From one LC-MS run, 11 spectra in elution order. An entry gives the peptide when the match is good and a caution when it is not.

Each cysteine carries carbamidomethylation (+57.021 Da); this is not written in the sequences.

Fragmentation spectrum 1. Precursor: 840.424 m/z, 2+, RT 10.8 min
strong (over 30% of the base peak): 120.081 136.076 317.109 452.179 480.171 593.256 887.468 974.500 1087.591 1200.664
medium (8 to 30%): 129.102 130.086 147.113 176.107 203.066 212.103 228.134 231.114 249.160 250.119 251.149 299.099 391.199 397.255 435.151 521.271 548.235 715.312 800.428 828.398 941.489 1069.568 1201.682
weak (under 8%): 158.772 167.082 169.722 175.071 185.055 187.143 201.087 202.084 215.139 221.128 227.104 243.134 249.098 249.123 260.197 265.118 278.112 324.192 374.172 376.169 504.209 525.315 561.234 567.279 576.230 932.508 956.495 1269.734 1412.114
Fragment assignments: y1 = 147.113 | y2 = 260.197 | y3 = 397.255 | y4 = 525.315 | y7 = 887.468 | y8 = 974.500 | y9 = 1087.591 | y10 = 1200.664 | b2 = 203.066 | b3 = 317.109 | b4 = 480.171 | b5 = 593.256 | y1-H2O = 129.102 | y1-NH3 = 130.086 | y8-H2O = 956.495 | y9-H2O = 1069.568 | b2-H2O = 185.055 | b3-H2O = 299.099 | b5-NH3 = 576.230 | a2 = 175.071 | a4 = 452.179 | SN internal = 202.084 | NY-CO internal = 250.119 | HL internal = 251.149 | NY internal = 278.112 | NYL internal = 391.199 | immonium F = 120.081 | immonium Y = 136.076
Putative peptide: DSNYLLSSFQQHLK, probability 99%
Modified residues: none; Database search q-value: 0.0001

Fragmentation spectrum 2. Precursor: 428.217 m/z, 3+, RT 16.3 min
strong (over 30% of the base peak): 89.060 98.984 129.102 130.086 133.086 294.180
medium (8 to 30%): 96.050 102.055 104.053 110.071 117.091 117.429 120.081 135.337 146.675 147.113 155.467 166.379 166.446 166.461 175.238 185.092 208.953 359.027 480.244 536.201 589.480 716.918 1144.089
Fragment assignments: y1 = 147.113 | y2 = 294.180 | y4 = 480.244 | y1-H2O = 129.102 | y1-NH3 = 130.086 | b2-H2O = 185.092 | immonium E = 102.055 | immonium M = 104.053 | immonium F = 120.081
Putative peptide: TTMLENLADFK, probability 90%
Modified residues: none; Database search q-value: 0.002

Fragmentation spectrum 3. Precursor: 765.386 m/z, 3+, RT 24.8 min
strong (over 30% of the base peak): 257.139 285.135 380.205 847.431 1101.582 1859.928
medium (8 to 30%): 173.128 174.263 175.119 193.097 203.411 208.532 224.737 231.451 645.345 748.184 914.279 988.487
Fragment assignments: y1 = 175.119 | y5 = 645.345 | y8 = 988.487 | y9 = 1101.582 | b2 = 285.135 | y14-H2O(2+) = 847.431 | b3-H2O = 380.205 | a2 = 257.139
Putative peptide: HFLNAVCTHILDLDFHSVR, probability 90%
Modified residues: only the fixed ones; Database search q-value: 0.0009

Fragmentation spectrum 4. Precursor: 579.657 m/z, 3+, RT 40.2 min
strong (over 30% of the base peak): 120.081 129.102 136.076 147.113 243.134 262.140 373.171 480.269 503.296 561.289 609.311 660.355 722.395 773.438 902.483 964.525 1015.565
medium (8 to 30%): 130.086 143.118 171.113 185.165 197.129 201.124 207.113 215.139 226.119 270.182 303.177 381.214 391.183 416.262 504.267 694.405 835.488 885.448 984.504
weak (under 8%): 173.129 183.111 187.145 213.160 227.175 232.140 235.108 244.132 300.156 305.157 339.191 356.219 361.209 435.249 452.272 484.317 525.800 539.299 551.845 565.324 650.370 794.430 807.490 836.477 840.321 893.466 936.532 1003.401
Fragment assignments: y1 = 147.113 | y2 = 262.140 | y3 = 391.183 | y4 = 504.267 | y5 = 561.289 | y6 = 660.355 | y7 = 773.438 | y8 = 902.483 | y9 = 1015.565 | b4 = 480.269 | b5 = 609.311 | b5(2+) = 305.157 | b6 = 722.395 | b7 = 835.488 | b8 = 964.525 | y1-H2O = 129.102 | y1-NH3 = 130.086 | y2-H2O = 244.132 | y3-H2O = 373.171 | y8-NH3 = 885.448 | a4 = 452.272 | a8 = 936.532 | GL-CO internal = 143.118 | GL internal = 171.113 | LV-CO internal = 185.165 | LV internal = 213.160 | EL-CO internal = 215.139 | LL internal = 227.175 | EL internal = 243.134 | LVG internal = 270.182 | GLE internal = 300.156 | ELL internal = 356.219
Putative peptide: SRVHELLELVGLEDK, probability 99%
Modified residues: none; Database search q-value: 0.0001

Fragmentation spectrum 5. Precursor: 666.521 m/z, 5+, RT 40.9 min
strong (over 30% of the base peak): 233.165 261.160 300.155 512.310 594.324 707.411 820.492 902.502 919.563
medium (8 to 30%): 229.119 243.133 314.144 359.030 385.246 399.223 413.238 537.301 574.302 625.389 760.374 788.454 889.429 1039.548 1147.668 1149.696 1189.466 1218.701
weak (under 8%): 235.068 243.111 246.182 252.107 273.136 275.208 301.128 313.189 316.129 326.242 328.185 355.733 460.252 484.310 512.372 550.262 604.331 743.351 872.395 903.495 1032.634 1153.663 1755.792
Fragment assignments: y2 = 275.208 | y5 = 604.331 | y7 = 788.454 | y8 = 902.502 | y9 = 1039.548 | y19(3+) = 743.351 | b2 = 261.160 | b4 = 460.252 | b5 = 574.302 | b6 = 760.374 | b7 = 889.429 | b7-NH3 = 872.395 | a2 = 233.165 | LAQ internal = 313.189 | AQN internal = 314.144
Putative peptide: FLAQNWEVLECDGHDYQAIHNALEEAKK, probability 90%
Modified residues: only the fixed ones; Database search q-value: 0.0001

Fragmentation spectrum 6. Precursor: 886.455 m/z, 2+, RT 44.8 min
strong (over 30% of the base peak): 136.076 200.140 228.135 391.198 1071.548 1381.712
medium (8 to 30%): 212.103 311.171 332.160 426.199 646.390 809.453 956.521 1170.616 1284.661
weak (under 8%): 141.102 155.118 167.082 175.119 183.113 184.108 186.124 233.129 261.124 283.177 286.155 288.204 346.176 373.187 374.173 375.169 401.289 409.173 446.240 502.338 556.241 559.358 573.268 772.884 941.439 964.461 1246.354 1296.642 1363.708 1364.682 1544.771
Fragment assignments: y1 = 175.119 | y2 = 288.204 | y3 = 401.289 | y4 = 502.338 | y5 = 559.358 | y6 = 646.390 | y7 = 809.453 | y8 = 956.521 | y9 = 1071.548 | y10 = 1170.616 | y11 = 1284.661 | y12 = 1381.712 | y13 = 1544.771 | b2 = 228.135 | b3 = 391.198 | y12-H2O = 1363.708 | y12-NH3 = 1364.682 | b3-H2O = 373.187 | b3-NH3 = 374.173 | a2 = 200.140 | PN-CO internal = 184.108 | PN internal = 212.103 | YP-CO internal = 233.129 | YP internal = 261.124 | PNV internal = 311.171 | YPN internal = 375.169 | YSGT internal = 409.173 | PNVD internal = 426.199 | PNVDF internal = 573.268 | immonium Y = 136.076
Putative peptide: NLYPNVDFYSGTILR, probability 99%
Modified residues: none; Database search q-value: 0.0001

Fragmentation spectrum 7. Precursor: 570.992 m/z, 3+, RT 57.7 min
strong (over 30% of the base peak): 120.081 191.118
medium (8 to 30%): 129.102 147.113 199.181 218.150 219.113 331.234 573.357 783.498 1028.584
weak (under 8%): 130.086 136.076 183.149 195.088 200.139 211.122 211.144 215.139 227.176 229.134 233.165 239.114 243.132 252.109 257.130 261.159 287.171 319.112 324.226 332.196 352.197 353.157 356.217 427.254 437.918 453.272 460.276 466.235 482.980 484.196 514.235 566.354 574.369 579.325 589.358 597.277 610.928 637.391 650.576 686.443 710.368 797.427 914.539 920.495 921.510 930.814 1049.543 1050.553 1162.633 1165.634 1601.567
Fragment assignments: y1 = 147.113 | y2 = 218.150 | y3 = 331.234 | y4 = 460.276 | y5 = 573.357 | y6 = 686.443 | y7 = 783.498 | y8 = 914.539 | y9 = 1028.584 | y10 = 1165.634 | b2 = 219.113 | b3 = 332.196 | b7 = 797.427 | y1-H2O = 129.102 | y1-NH3 = 130.086 | y2-H2O = 200.139 | a2 = 191.118 | PL-CO internal = 183.149 | LL-CO internal = 199.181 | PL internal = 211.144 | LT internal = 215.139 | LL internal = 227.176 | FL-CO internal = 233.165 | TH internal = 239.114 | LE internal = 243.132 | HN internal = 252.109 | FL internal = 261.159 | PLL internal = 324.226 | LTH internal = 352.197 | THN internal = 353.157 | LLE internal = 356.217 | LELA internal = 427.254 | PLLE internal = 453.272 | THNM internal = 484.196 | PLLEL internal = 566.354 | PLLELA internal = 637.391 | immonium F = 120.081
Putative peptide: AFLLTHNMPLLELAK, probability 99%
Modified residues: none; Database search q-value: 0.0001

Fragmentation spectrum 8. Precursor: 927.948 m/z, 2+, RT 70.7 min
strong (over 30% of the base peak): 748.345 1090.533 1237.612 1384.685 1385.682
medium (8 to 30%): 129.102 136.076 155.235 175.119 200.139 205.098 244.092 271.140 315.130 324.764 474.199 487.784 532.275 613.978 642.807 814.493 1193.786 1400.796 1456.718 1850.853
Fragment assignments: y1 = 175.119 | y4 = 532.275 | y6 = 748.345 | y9 = 1090.533 | y10 = 1237.612 | y11 = 1384.685 | b3 = 271.140 | a2 = 129.102 | NE internal = 244.092 | NEA internal = 315.130 | y11+i = 1385.682
Putative peptide: GVNEAFFTQLSEEVER, probability 90%
Modified residues: none; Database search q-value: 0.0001

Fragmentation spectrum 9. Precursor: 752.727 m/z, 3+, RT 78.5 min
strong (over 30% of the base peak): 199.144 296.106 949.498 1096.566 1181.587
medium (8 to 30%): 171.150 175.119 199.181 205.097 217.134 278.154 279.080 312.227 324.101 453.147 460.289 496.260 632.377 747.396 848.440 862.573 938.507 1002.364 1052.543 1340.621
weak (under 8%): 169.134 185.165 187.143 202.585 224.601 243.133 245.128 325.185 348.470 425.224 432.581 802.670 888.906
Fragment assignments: y1 = 175.119 | y4 = 460.289 | y6 = 632.377 | y7 = 747.396 | y8 = 848.440 | y9 = 949.498 | y10 = 1096.566 | b2 = 199.144 | b3 = 312.227 | a2 = 171.150
Putative peptide: VVIFGAGTGNPFFTTDTAATLR, probability 90%
Modified residues: none; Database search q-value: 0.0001
Further peaks fit a co-eluting peptide: CYENSLLEAFMK/2 at m/z 752.84, with y2 = 278.154 | b2 = 324.101 | y3 = 425.224 | b3 = 453.147 | y4 = 496.260 | y8 = 938.507 | y9 = 1052.543 | y10 = 1181.587

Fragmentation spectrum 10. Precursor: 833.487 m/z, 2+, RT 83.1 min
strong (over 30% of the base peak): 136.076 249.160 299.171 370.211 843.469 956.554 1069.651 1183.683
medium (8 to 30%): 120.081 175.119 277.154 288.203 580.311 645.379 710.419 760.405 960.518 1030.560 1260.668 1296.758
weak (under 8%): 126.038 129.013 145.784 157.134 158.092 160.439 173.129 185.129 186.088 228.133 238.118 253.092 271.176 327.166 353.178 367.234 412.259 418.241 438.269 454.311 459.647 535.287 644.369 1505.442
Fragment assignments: y1 = 175.119 | y2 = 288.203 | y8 = 843.469 | y9 = 956.554 | y10 = 1069.651 | y11 = 1183.683 | y12 = 1296.758 | b2 = 185.129 | b3 = 299.171 | b4 = 370.211 | b7 = 710.419 | y1-NH3 = 158.092 | b4-NH3 = 353.178 | b6-NH3 = 580.311 | a2 = 157.134 | a3 = 271.176 | NA internal = 186.088 | LN internal = 228.133 | LNAL internal = 412.259
Putative peptide: ALNALNIIGANALELR, probability 50%; alternatively ALNALNLLGANALELR, probability 50%
These differ only by I and L, which have the same mass.

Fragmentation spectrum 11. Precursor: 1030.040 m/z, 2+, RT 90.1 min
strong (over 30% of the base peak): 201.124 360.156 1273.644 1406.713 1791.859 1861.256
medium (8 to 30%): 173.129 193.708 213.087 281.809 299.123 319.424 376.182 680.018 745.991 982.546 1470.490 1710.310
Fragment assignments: y10 = 1273.644 | b2 = 201.124 | a2 = 173.129 | PDF internal = 360.156
Putative peptide: SILPDFIPTDLWNRPM(ox)K, probability 60%

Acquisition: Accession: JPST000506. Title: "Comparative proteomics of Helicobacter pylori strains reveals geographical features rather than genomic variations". Recorded for this sample: organism: Helicobacter pylori. The digesting enzyme was trypsin.